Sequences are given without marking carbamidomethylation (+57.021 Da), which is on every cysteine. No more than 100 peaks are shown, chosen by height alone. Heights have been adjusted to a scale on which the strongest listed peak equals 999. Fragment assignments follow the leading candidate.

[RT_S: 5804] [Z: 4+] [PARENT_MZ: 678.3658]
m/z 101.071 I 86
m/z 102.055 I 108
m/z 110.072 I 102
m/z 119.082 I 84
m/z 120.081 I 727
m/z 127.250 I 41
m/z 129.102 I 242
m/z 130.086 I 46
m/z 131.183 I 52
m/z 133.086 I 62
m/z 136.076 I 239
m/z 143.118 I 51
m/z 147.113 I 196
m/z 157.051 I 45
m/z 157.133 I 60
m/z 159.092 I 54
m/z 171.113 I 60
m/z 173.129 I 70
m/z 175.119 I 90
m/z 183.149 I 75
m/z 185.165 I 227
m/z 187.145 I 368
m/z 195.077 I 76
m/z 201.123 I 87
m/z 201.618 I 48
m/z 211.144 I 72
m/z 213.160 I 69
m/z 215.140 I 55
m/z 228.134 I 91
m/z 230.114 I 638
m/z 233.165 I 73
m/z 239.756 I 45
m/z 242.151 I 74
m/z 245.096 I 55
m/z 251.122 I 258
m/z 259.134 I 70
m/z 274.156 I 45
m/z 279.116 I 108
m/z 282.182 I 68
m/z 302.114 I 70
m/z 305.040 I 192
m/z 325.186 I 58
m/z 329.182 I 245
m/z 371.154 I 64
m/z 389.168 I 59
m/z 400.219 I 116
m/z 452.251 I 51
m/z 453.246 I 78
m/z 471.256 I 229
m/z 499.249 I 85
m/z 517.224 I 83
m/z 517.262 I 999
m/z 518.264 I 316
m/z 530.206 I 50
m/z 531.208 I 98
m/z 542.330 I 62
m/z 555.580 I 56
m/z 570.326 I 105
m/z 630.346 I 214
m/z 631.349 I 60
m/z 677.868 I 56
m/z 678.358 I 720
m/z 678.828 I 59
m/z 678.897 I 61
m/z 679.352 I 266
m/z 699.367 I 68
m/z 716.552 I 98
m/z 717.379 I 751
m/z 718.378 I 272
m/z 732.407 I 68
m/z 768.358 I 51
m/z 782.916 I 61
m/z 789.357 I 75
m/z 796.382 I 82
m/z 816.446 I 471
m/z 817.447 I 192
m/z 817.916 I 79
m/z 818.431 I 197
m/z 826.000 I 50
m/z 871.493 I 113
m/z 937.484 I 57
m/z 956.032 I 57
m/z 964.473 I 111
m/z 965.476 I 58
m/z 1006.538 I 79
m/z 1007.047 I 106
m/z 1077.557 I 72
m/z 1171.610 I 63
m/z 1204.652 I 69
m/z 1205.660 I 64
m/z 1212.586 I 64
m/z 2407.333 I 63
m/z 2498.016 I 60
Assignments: 147.113 (y1+ +K); 517.262 (y5+); 259.134 (y5++); 630.346 (y6+ +L); 717.379 (y7+ +S); 816.446 (y8+ +V); 1204.652 (y12+); 1006.538 (y20++); 230.114 (b2+ +TQ); 329.182 (b3+ +V); 400.219 (b4+ +A); 471.256 (b5+ +A); 570.326 (b6+ +V); 699.367 (b7+ +E); 129.102 (y1-H2O+); 130.086 (y1-NH3+); 499.249 (y5-H2O+); 453.246 (b5-H2O+); 542.330 (a6+); 143.118 (internal VA-CO); 171.113 (internal VA); 173.129 (internal SL-CO); 183.149 (internal LP-CO); 185.165 (internal LV-CO); 187.145 (internal IT-CO); 201.123 (internal SL); 211.144 (internal LP); 213.160 (internal LV); 215.140 (internal IT); 228.134 (internal QV); 242.151 (internal VAA); 371.154 (internal PSGE); 101.071 (imm Q); 102.055 (imm E); 110.072 (imm H); 120.081 (imm F); 518.264 (y5+ 13C); 631.349 (y6+ 13C); 718.378 (y7+ 13C); 817.447 (y8+ 13C); 1007.047 (y20++ 13C); 1205.660 (y12+ 13C)
Peptide call: TQVAAVETGGITQHIGAFLVSLPSGEK
Confidence: 99%
Modifications: none | Molecular formula: C120H196N32O39 | Monoisotopic mass: 2709.4337 Da | Precursor mass error: +0.1 ppm | Bonds covered: 12 of 26 | Taxon: Homo sapiens | Measured neutral mass: 2709.434 Da

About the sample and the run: The sample was obtained from Homo sapiens. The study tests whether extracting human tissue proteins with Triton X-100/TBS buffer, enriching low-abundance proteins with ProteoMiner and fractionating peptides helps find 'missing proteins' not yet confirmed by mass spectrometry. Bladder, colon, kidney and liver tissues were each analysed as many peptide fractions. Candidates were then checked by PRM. The sample: material: kidney tissue; method: LC-MS/MS, Q Exactive HF. Digestion: trypsin. Fragmentation = HCD.